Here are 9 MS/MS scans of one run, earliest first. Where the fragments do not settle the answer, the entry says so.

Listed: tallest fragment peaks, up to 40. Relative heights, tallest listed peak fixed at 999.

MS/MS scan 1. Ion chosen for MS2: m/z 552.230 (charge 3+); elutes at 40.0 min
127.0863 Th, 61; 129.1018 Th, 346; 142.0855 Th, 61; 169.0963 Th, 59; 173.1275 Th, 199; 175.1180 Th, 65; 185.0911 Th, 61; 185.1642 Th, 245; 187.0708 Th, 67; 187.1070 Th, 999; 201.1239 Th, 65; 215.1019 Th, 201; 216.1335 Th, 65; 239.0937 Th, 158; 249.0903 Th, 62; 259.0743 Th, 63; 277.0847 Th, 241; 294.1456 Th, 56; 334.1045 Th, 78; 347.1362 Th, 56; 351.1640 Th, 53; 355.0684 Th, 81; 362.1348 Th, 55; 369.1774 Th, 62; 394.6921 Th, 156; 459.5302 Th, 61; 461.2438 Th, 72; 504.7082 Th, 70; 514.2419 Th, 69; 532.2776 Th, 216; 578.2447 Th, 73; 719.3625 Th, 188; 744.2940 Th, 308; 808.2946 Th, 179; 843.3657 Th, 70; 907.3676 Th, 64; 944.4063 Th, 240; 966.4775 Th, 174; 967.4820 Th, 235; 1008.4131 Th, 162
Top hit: DVM[+15.9949]EGVTVDDHMM[+31.9898]K (45%); else DVM[+15.9949]EGVTVDDHM[+31.9898]MK (40%)
Explained peaks for the leading candidate:
- y1-H2O, 129.1018
- a2, 187.1070
- b2, 215.1019
- internal M[+15.9949]EG, 334.1045
- y5++, 347.1362
- b3, 362.1348
- y8++, 504.7082
- y4, 578.2447
- y6, 808.2946
- y7, 907.3676
- b9-H2O, 944.4063
- y8, 1008.4131

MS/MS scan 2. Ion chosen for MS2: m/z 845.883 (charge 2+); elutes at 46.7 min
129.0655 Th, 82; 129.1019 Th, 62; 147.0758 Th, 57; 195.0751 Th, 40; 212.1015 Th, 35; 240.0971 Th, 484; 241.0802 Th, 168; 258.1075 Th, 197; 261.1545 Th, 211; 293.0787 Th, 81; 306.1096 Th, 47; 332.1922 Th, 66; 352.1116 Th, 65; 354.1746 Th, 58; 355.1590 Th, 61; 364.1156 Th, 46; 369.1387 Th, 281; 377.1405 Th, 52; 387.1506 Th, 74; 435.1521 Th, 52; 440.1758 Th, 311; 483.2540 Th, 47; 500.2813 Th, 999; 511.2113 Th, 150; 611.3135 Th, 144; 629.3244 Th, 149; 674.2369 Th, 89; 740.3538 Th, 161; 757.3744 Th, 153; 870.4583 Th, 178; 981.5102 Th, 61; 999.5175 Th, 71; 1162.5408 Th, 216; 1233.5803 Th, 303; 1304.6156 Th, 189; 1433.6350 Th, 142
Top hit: EQEAAM[+31.9898]EIQEPAANK (90%)
Elemental formula: C68H111N19O29S; Monoisotopic mass: 1689.7516 Da; Matched intensity: 94%; Order taken from the database: E1-Q2, P11-A12, N14-K15
Explained peaks:
- y1-H2O, 129.1019
- b2-H2O, 240.0971
- b2-NH3, 241.0802
- b2, 258.1075
- y2, 261.1545
- internal M[+31.9898]E, 293.0787
- internal AAM[+31.9898], 306.1096
- y3, 332.1922
- internal PAAN, 354.1746
- internal QEP, 355.1590
- internal AM[+31.9898]E, 364.1156
- b3-H2O, 369.1387
- b3, 387.1506
- internal EAAM[+31.9898], 435.1521
- b4-H2O, 440.1758
- y5-NH3, 483.2540
- y5, 500.2813
- b5-H2O, 511.2113
- y6-H2O, 611.3135
- y6, 629.3244
- b6-H2O, 674.2369
- y7-NH3, 740.3538
- y7, 757.3744
- y8, 870.4583
- y9-H2O, 981.5102
- y9, 999.5175
- y10, 1162.5408
- y11, 1233.5803
- y12, 1304.6156
- y13, 1433.6350

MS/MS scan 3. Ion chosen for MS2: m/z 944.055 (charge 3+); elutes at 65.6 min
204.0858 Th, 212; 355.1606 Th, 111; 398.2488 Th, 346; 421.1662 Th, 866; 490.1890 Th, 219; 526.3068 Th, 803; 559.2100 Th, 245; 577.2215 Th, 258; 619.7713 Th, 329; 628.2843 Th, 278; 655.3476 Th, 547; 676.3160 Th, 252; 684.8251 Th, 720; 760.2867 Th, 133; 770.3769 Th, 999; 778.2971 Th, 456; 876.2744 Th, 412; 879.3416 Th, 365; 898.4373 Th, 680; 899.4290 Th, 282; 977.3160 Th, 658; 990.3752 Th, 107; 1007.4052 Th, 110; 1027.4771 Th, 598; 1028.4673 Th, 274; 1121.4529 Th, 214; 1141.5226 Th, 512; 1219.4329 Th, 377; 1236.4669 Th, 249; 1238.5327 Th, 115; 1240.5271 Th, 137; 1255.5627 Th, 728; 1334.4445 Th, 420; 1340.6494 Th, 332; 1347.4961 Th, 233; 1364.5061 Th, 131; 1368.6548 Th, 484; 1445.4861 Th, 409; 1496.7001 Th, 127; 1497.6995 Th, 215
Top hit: RQLQEDQENNLQDNQTSNSS[+79.9663]PC[+45.9877]R (95%)
Elemental formula: C105H173N38O48PS2; Monoisotopic mass: 2829.1443 Da; Matched intensity: 88%; Order taken from the database: R1-L3, N14-Q15, S17-S20, P21-R23
Explained peaks:
- b3, 398.2488
- y3, 421.1662
- y4-H3PO4, 490.1890
- b4, 526.3068
- y5-H3PO4, 577.2215
- b10-NH3++, 619.7713
- b10++, 628.2843
- b5, 655.3476
- b11-NH3++, 676.3160
- b11++, 684.8251
- b6, 770.3769
- y7-H3PO4, 778.2971
- y7, 876.2744
- y8-H3PO4, 879.3416
- b7, 898.4373
- y8, 977.3160
- y9-H3PO4, 1007.4052
- b8, 1027.4771
- y10-H3PO4, 1121.4529
- b9, 1141.5226
- y10, 1219.4329
- y11-H3PO4, 1236.4669
- b10-NH3, 1238.5327
- b10, 1255.5627
- y11, 1334.4445
- a11, 1340.6494
- b11, 1368.6548
- y12-NH3, 1445.4861
- b12, 1496.7001
- b12 isotope, 1497.6995

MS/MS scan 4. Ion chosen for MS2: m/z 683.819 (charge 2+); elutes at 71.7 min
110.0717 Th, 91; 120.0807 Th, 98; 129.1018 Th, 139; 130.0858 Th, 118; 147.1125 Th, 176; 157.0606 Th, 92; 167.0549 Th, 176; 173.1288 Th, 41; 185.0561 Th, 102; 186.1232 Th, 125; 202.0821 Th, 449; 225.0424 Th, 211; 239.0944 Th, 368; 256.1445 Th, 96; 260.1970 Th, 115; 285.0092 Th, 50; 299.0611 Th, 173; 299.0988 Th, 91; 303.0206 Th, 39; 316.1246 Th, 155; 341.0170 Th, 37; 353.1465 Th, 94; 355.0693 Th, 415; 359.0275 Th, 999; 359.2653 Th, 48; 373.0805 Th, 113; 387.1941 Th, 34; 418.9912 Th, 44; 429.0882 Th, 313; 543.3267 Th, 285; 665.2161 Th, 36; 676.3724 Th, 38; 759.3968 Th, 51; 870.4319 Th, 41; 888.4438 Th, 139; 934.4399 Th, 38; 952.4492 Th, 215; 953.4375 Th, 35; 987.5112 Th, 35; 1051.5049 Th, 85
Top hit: SNNVEM[+15.9949]DW[+15.9949]VLK (75%)
Explained peaks:
- y1-H2O, 129.1018
- y1-NH3, 130.0858
- y1, 147.1125
- b2-NH3, 185.0561
- b2, 202.0821
- y2, 260.1970
- b3-NH3, 299.0988
- b3, 316.1246
- y3, 359.2653
- y4-H2O, 543.3267
- y5, 676.3724
- y7-CH4SO, 888.4438
- y7-H2O, 934.4399
- y7, 952.4492
- y8-CH4SO, 987.5112
- y8, 1051.5049

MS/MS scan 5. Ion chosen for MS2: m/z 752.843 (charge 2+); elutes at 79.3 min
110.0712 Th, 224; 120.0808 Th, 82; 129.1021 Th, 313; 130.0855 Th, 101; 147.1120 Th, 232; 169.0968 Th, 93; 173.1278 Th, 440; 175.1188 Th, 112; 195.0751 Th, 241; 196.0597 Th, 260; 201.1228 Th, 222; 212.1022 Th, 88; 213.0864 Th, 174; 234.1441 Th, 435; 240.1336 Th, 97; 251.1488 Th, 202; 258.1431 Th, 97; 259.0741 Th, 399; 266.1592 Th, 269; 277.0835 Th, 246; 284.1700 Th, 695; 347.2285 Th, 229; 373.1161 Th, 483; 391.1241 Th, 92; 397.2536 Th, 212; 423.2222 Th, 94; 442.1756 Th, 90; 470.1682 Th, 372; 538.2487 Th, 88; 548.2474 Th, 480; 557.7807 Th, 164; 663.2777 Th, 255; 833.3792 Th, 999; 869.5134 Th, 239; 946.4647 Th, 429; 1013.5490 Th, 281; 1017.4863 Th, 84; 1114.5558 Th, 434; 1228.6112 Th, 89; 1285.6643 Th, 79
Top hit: EM[+15.9949]NPALGIDC[+47.9847]LHK (90%)
Elemental formula: C61H101N17O23S2; Monoisotopic mass: 1503.6698 Da; Matched intensity: 70%; Order taken from the database: E1-M2, G7-I8
Explained peaks:
- immonium H, 110.0712
- y1-H2O, 129.1021
- y1-NH3, 130.0855
- y1, 147.1120
- internal PA, 169.0968
- internal NP, 212.1022
- b2-CH4SO, 213.0864
- internal LH, 251.1488
- b2-H2O, 259.0741
- y2-H2O, 266.1592
- b2, 277.0835
- y2, 284.1700
- b3-H2O, 373.1161
- b3, 391.1241
- y3, 397.2536
- b4-H2O, 470.1682
- y4, 548.2474
- y10++, 557.7807
- y5, 663.2777
- y7, 833.3792
- y8, 946.4647
- y9, 1017.4863
- y10, 1114.5558
- y11, 1228.6112

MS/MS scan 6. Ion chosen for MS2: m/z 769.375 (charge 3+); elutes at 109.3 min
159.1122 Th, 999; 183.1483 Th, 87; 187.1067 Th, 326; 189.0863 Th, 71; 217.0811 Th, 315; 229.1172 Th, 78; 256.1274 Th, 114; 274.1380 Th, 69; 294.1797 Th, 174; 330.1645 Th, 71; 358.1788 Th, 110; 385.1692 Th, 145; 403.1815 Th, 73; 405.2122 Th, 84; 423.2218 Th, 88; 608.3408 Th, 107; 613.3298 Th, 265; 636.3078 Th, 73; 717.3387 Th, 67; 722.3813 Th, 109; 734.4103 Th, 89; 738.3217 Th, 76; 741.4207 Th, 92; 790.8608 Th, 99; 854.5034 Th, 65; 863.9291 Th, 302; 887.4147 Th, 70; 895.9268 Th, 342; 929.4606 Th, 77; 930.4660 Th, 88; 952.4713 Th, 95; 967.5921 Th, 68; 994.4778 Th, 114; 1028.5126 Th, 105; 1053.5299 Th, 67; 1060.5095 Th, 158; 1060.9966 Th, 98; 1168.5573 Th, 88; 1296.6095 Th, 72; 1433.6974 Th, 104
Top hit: SVSELPIM[+15.9949]HQDW[+31.9898]LNGKEFK (85%)
Elemental formula: C102H156N26O33S; Monoisotopic mass: 2305.1049 Da; Matched intensity: 79%; Order taken from the database: S1-V2, P6-I7, W12-L13, G15-K16, F18-K19
Explained peaks:
- a2, 159.1122
- b2, 187.1067
- internal SE-CO, 189.0863
- internal SE, 217.0811
- b3-H2O, 256.1274
- b3, 274.1380
- y2, 294.1797
- internal SEL, 330.1645
- internal PIM[+15.9949], 358.1788
- b4-H2O, 385.1692
- b4, 403.1815
- y3-H2O, 405.2122
- y3, 423.2218
- y5, 608.3408
- y11++, 717.3387
- y6, 722.3813
- internal PIM[+15.9949]HQD, 738.3217
- y12++, 790.8608
- y14-CH4SO++, 863.9291
- y14-NH3++, 887.4147
- y14++, 895.9268
- y15++, 952.4713
- y17-CH4SO++, 1028.5126
- y8, 1053.5299
- y17++, 1060.5095
- y9, 1168.5573
- y10, 1296.6095
- y11, 1433.6974

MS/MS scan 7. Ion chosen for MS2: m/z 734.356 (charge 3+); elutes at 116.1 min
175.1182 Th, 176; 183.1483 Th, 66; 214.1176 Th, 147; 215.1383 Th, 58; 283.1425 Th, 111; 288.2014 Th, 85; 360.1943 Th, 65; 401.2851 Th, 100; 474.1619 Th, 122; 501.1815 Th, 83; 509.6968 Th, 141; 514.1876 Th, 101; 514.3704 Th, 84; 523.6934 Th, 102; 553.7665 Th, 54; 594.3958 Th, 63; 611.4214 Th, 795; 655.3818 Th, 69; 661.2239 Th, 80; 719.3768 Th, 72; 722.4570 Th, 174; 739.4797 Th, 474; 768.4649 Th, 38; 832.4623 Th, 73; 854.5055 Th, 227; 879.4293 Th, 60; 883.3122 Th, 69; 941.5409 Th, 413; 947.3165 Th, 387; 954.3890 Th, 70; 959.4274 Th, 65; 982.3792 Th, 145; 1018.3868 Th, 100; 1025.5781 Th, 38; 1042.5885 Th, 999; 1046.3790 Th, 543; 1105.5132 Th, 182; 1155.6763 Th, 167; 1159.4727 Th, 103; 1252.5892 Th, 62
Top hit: C[+45.9877]NLHM[+15.9949]N[+0.9840]GNVITSDQPILLR (80%); else C[+45.9877]NLHM[+15.9949]NGN[+0.9840]VITSDQPILLR (15%)
Explained peaks for the leading candidate:
- y1, 175.1182
- internal NV, 214.1176
- internal IT, 215.1383
- y2, 288.2014
- y3, 401.2851
- b8++, 474.1619
- b4, 514.1876
- y4, 514.3704
- b9++, 523.6934
- y5-NH3, 594.3958
- y5, 611.4214
- b5, 661.2239
- y6-NH3, 722.4570
- y6, 739.4797
- y7, 854.5055
- b8-CH4SO, 883.3122
- y8, 941.5409
- b8, 947.3165
- b9-CH4SO, 982.3792
- a9, 1018.3868
- y9, 1042.5885
- b9, 1046.3790
- y10, 1155.6763
- b10, 1159.4727

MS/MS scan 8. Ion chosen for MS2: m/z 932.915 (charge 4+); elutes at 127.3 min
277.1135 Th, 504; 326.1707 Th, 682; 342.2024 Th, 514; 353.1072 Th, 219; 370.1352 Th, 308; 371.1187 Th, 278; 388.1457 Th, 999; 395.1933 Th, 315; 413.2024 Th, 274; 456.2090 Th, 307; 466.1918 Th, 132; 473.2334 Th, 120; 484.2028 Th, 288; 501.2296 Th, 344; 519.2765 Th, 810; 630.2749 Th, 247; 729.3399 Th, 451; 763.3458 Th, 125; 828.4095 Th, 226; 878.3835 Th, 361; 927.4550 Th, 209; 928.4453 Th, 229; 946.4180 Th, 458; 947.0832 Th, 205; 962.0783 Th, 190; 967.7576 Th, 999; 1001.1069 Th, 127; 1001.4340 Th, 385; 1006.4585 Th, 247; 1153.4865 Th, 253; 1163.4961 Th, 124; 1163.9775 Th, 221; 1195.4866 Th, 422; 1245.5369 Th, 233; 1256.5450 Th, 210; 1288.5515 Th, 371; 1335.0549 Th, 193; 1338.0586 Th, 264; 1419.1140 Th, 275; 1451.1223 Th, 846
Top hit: N[+0.9840]SGQIEVVPEVSVSSSHSSVSSC[+45.9877]LEM[+15.9949]KDEDGLDSK (45%); else NSGQ[+0.9840]IEVVPEVSVSSSHSSVSSC[+45.9877]LEM[+15.9949]KDEDGLDSK (40%)
Explained peaks for the leading candidate:
- internal VPE, 326.1707
- internal IEV, 342.2024
- b4-H2O, 370.1352
- b4-NH3, 371.1187
- b4, 388.1457
- internal PEVS, 413.2024
- a5, 473.2334
- b5-NH3, 484.2028
- b5, 501.2296
- y5, 519.2765
- b6, 630.2749
- b7, 729.3399
- y7, 763.3458
- b8, 828.4095
- y8, 878.3835
- y27+++, 967.7576
- y9, 1006.4585
- y10, 1153.4865
- y22-CH4SO++, 1163.4961
- y22++, 1195.4866
- y24-CH4SO++, 1256.5450
- y24++, 1288.5515
- y25++, 1338.0586
- y27++, 1451.1223

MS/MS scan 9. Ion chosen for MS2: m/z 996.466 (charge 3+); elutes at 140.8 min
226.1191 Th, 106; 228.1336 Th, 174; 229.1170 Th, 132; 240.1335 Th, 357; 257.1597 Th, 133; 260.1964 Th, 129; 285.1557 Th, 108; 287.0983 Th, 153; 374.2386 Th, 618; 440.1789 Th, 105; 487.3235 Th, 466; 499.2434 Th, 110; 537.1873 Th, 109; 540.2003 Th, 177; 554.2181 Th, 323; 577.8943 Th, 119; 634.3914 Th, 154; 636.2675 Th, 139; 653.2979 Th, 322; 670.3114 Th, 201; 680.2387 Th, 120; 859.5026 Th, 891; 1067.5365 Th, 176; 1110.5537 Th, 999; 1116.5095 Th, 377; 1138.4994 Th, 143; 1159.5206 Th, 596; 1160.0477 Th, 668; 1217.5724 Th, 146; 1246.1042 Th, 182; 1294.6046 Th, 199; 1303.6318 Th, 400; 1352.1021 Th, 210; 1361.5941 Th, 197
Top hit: GNIDGNVSC[+45.9877]SENLVANTARS[+79.9663]PQFINLK (75%); else GNIDGNVSC[+45.9877]SENLVANT[+79.9663]ARSPQFINLK (5%)
Explained peaks for the leading candidate:
- internal PQ, 226.1191
- internal NI, 228.1336
- internal ID, 229.1170
- a3, 257.1597
- y2, 260.1964
- b3, 285.1557
- internal DGN, 287.0983
- y3, 374.2386
- b5-NH3, 440.1789
- y4, 487.3235
- b6-NH3, 554.2181
- y5, 634.3914
- b7, 670.3114
- y7, 859.5026
- y20-H3PO4++, 1110.5537
- y23++, 1294.6046
- y24++, 1352.1021

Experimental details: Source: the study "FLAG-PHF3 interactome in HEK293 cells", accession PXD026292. In terms of species, the sample is from Homo sapiens. Anti-FLAG M2 immunoprecipitation from transfected HEK293T lysates, glycine elution, reduction/alkylation, trypsin digest, C18 StageTip desalting; nanoLC (PepMap C18, 120 min gradient) on Q Exactive, data-dependent top-12 MS/MS. Experimental condition: strain: HEK293T; material: cells (anti-FLAG immunoprecipitate); time: 48 h after transfection; extract: glycine eluate, trypsin digest. Enzyme used for proteolysis: trypsin. The peptide ions were fragmented by HCD; the mass spectrometer was Q Exactive.